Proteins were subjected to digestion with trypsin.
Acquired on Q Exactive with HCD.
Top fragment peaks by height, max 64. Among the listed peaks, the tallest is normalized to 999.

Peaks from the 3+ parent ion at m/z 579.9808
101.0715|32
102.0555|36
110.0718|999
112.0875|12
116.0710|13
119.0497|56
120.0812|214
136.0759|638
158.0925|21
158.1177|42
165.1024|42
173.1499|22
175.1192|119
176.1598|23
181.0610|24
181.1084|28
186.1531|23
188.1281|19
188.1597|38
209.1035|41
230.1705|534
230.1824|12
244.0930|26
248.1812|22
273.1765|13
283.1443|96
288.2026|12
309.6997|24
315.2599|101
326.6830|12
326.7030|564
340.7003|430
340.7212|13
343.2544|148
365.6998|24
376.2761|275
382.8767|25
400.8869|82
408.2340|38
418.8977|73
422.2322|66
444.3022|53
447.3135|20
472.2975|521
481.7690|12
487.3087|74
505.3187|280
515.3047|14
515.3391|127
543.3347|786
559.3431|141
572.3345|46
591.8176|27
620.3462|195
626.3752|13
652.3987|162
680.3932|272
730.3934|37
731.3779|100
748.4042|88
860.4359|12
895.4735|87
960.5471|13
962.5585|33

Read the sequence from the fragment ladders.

The precursor has m/z 579.9808 and charge 3+, which gives a neutral mass of 1736.921 Da.

For the y series, read from the C-terminus and start from water plus a proton (19.018):
y1 376.2761: +357.2583 = K(+229.16)
y2 505.3187: +129.0426 = E
y3 620.3462: +115.0275 = D
y4 748.4042: +128.0580 = Q
y5 895.4735: +147.0693 = F
What is left from the last y ion to MH+: 842.45 = an unread stretch

b series from the N-terminal end, starting value H+ (1.007):
b1 343.2544: +342.2471 = L/I with the terminal +229.16
b2 472.2975: +129.0431 = E
b3 543.3347: +71.0372 = A
b4 680.3932: +137.0585 = H

Joining the ladders at b 680.3932 and y 895.4735: 163.07 = Y

Matched peptide: (tmt)-IEAHYFQDEK(tmt). Calculated mass: 1736.914 Da. Telling L from I takes more than these masses.

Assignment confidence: 99%
Peak identities: imm. Q = 101.0715, imm. E = 102.0555, imm. H = 110.0718, imm. F = 120.0812, imm. Y = 136.0759, int(AH-CO) = 181.1084, int(AH) = 209.1035, tag ion = 230.1705, int(QD) = 244.0930, a1 = 315.2599, b4^2 = 340.7003, b1 = 343.2544, y4-H2O^2 = 365.6998, y1 = 376.2761, b5^2 = 422.2322, a2 = 444.3022, b2 = 472.2975, y2-H2O = 487.3087, y2 = 505.3187, a3 = 515.3391, b3 = 543.3347, y3 = 620.3462, a4 = 652.3987, b4 = 680.3932, y4-H2O = 730.3934, y4-NH3 = 731.3779, y4 = 748.4042, y5 = 895.4735